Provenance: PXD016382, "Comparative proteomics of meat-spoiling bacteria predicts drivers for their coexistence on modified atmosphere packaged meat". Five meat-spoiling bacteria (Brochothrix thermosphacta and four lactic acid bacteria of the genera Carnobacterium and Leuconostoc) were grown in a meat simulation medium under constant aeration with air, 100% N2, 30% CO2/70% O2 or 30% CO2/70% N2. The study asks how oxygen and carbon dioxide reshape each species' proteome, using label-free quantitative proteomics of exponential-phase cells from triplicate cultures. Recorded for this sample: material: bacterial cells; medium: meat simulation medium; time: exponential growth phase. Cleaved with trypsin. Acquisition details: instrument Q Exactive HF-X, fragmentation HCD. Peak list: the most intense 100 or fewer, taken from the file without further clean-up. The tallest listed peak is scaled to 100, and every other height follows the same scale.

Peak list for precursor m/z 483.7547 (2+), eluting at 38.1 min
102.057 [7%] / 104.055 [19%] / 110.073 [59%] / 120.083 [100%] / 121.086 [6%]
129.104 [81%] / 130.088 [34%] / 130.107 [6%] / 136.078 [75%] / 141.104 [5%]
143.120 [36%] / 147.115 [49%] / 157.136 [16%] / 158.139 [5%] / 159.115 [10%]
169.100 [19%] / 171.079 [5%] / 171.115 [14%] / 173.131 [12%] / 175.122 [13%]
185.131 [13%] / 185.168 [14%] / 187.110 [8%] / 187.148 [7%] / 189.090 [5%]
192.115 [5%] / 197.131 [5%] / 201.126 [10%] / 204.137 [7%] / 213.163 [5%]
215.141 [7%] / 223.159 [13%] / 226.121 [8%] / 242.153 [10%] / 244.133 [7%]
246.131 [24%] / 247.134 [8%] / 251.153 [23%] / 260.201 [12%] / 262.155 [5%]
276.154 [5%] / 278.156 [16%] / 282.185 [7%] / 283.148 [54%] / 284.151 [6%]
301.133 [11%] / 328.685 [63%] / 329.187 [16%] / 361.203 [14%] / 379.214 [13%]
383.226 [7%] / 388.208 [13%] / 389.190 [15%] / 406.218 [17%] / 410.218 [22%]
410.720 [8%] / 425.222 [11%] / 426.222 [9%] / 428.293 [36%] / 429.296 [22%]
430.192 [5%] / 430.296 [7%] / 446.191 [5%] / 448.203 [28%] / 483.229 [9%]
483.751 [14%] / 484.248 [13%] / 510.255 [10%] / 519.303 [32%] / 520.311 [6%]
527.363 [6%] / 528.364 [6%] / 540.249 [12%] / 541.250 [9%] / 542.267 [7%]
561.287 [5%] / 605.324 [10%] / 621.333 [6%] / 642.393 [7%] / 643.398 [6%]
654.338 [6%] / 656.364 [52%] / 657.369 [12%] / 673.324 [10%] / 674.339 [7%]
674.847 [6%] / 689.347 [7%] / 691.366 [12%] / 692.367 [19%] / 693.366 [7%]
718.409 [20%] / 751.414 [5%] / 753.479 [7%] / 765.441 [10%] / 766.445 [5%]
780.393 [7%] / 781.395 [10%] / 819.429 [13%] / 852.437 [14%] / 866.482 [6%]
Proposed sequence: FYHLQMK
Match confidence: secure
Modified residues: none | Calculated mass: 965.4793 Da | Precursor mass error: +16.1 ppm | Bonds covered: 6 of 6 | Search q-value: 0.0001 | Protein: Zn-finger containing protein (RAK27_10510, A0AAW9JZP6) | Residues: 88-94 | Neutral mass: 965.495 Da
What each peak is:
ion	m/z
imm. M	104.055
imm. H	110.073
imm. F	120.083
imm. F iso1	121.086
y1-H2O	129.104
y1-NH3	130.088
y1-H2O iso1	130.107
imm. Y	136.078
y1	147.115
internal-HL-CO	223.159
internal-LQ	242.153
internal-HL	251.153
y2	278.156
a2	283.148
a2 iso1	284.151
internal-YH	301.133
y5++	328.685
y5++ iso1	329.187
internal-HLQ	379.214
y3-H2O	388.208
y3-NH3	389.190
y3	406.218
y6++	410.218
y6++ iso1	410.720
b3-H2O	430.192
b3	448.203
precursor++	483.751
precursor++ iso1	484.248
internal-HLQM	510.255
y4	519.303
y4 iso1	520.311
b4	561.287
y5	656.364
y5 iso1	657.369
b5	689.347
y6	819.429